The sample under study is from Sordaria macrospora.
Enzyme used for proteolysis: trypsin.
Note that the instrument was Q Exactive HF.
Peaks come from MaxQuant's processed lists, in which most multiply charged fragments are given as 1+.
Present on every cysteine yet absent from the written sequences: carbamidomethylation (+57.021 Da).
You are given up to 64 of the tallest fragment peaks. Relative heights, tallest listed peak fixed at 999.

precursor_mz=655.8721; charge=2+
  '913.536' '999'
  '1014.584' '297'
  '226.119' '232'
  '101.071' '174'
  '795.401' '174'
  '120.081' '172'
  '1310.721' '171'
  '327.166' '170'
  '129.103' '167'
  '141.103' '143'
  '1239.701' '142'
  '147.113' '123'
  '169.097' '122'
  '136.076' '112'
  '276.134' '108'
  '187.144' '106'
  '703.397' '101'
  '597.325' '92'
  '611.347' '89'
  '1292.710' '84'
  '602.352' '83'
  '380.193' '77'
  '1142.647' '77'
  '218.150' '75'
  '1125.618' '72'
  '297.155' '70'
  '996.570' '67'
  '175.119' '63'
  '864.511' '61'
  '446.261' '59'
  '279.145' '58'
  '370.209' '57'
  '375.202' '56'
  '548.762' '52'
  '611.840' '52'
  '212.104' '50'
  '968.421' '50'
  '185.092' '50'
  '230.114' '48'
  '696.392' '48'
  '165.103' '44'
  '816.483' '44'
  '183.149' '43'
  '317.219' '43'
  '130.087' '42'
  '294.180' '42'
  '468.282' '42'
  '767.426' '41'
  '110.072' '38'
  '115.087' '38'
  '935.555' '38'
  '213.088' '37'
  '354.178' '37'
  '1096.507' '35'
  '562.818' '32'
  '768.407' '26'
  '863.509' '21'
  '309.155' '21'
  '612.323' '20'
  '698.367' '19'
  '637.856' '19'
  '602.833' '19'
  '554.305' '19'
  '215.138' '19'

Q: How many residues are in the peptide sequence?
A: It has 13 residues.

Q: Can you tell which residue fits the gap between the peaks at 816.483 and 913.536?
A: gap=97.053; residue=proline (P); residue mass=97.053

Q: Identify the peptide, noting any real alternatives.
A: APQTPLTGVEVAK
How sure: secure, 99%

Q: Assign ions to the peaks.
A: [(147.113, "y1"), (218.150, "y2"), (317.219, "y3"), (446.261, "y4"), (602.352, "y6"), (703.397, "y7"), (816.483, "y8"), (913.536, "y9"), (1014.584, "y10"), (1142.647, "y11"), (1239.701, "y12"), (169.097, "b2"), (297.155, "b3"), (129.103, "y1-H2O"), (130.087, "y1-NH3"), (996.570, "y10-H2O"), (1125.618, "y11-NH3"), (562.818, "y11-H2O++"), (611.347, "y12-H2O++"), (611.840, "y12-NH3++"), (279.145, "b3-H2O"), (380.193, "b4-H2O"), (141.103, "a2"), (187.144, "int(LT-CO)"), (212.104, "int(QT-H2O)"), (215.138, "int(LT)"), (226.119, "int(PQ)"), (230.114, "int(QT)"), (309.155, "int(PQT-H2O)"), (327.166, "int(PQT)"), (468.282, "int(PLTGV)"), (597.325, "int(PLTGVE)"), (101.071, "imm. Q")]

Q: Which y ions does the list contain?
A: y1, y2, y3, y4, y6, y7, y8, y9, y10, y11 and y12.